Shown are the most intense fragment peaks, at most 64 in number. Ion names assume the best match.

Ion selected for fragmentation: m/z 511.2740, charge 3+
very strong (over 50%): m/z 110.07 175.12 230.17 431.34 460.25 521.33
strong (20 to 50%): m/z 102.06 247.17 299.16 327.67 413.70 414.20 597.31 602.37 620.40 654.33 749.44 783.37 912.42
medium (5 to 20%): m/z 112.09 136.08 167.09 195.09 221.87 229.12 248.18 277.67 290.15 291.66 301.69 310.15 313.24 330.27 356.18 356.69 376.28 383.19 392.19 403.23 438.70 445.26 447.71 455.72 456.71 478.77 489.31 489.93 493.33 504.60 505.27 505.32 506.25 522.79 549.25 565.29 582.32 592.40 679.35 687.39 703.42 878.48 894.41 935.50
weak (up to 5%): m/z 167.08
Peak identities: 175.12 -> y1 | 290.15 -> y2 | 403.23 -> y3 | 460.25 -> y4 | 597.31 -> y5 | 299.16 -> y5++ | 654.33 -> y6 | 327.67 -> y6++ | 783.37 -> y7 | 392.19 -> y7++ | 912.42 -> y8 | 456.71 -> y8++ | 506.25 -> y9++ | 521.33 -> b2 | 620.40 -> b3 | 749.44 -> b4 | 878.48 -> b5 | 935.50 -> b6 | 565.29 -> b8++ | 679.35 -> b10++ | 383.19 -> y7-H2O++ | 894.41 -> y8-H2O | 447.71 -> y8-H2O++ | 330.27 -> a1 | 493.33 -> a2 | 592.40 -> a3 | 505.27 -> precursor-H2O+++ | 167.09 -> int. GH-CO | 195.09 -> int. GH | 229.12 -> int. VE | 102.06 -> Imm-E | 110.07 -> Imm-H | 112.09 -> Imm-R-NH3 | 136.08 -> Imm-Y | 230.17 -> whole tag
Leading candidate: K[+229.1629]YVEEGHGIDR (very strong)
Mods: a TMT 6/10/11-plex tag on K1; Chemical formula: C64[13C]4H107N18[15N]O21; Theoretical neutral mass: 1530.7993 Da; Share of listed intensity explained: 66%; Protein match: Tungsten ABC transporter substrate-binding protein (DQK91_04890, A0A6P1ZKL6); Position in protein: 89-99; Taxon: Oceanidesulfovibrio marinus

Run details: Source species: Oceanidesulfovibrio marinus. Recorded for this sample: run type: fraction series; strain: CS1; material: cells. The protease here was trypsin. The fragmentation method was HCD, and the measurements were made on Q Exactive Plus.